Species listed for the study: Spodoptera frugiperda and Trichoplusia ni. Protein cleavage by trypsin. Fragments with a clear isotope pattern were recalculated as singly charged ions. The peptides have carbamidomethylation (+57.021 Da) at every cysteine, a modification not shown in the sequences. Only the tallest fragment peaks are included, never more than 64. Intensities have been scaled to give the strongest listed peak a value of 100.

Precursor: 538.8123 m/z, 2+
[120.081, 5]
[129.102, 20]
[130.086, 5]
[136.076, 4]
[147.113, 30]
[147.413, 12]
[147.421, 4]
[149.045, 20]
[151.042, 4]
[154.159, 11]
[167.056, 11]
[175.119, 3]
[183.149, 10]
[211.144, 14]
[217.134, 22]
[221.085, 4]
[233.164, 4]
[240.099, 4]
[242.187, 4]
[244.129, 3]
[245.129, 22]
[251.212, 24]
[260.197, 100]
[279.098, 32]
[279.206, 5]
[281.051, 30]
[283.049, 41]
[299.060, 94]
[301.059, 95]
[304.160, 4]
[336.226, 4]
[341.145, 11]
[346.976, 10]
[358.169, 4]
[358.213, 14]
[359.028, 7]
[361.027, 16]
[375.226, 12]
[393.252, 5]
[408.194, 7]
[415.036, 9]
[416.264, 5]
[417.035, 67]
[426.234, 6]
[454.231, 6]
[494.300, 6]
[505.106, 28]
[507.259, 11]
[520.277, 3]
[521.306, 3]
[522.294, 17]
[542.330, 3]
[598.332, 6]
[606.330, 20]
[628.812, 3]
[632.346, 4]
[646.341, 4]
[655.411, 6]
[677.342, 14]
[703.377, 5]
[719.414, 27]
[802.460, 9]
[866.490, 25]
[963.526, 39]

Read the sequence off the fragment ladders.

Precursor m/z 538.8123 at 2+ works out to 1075.610 Da neutral mass.

y series | from C-terminus | start H2O + H+ (19.018):
y1 147.113: +128.095 = K
y3 408.194: +261.081 = a gap that could be C(+57.02) + T, or M(+15.99) + N
y4 507.259: +99.065 = V
y5 606.330: +99.071 = V
y6 719.414: +113.084 = L/I
y7 866.490: +147.076 = F
y8 963.526: +97.036 = P
Taking the last y ion from MH+ leaves 113.09 = L/I

b series, read from the N-terminus, beginning at a proton (1.007):
b2 211.144: +210.137 = a gap that could be L/I + P
b3 358.213: +147.069 = F

Reading, N- to C-terminus: LPFLVV<gap 261.081>K (unresolved stretches are given as masses). Each L may be isoleucine.

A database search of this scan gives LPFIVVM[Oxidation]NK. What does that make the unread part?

261.081 = M[Oxidation]N (calculated 261.078)
Calculated mass 1075.610 Da; observed 1075.610 Da.

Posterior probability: 0.99
Peak identities: imm. F (120.08) | y1-H2O (129.10) | y1-NH3 (130.09) | y1 (147.11) | a2 (183.15) | b2 (211.14) | y2-NH3 (244.13) | b3 (358.21) | y3 (408.19) | y4 (507.26) | y5-CH4SO (542.33) | y5 (606.33) | y6-CH4SO (655.41) | y6 (719.41) | y7 (866.49) | y8 (963.53)